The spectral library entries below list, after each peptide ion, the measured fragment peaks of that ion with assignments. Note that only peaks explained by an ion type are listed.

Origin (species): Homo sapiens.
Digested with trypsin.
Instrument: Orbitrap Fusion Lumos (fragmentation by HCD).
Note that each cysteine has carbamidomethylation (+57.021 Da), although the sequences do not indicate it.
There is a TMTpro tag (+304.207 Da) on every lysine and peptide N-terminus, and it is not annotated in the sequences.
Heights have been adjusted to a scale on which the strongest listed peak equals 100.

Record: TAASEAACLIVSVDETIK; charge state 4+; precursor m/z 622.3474
-----
305.214 = 12 (tag ion),
451.320 = 100 (y1+),
548.337 = 14 (b3+),
564.404 = 30 (y2+),
617.360 = 16 (b4-H2O+),
665.453 = 12 (y3+),
764.412 = 35 (b5+),
891.511 = 13 (y5-H2O+),
906.483 = 24 (b7+),
909.523 = 20 (y5+),
1066.515 = 14 (b8+),
1095.619 = 15 (y7+)
-----
ID confidence: confident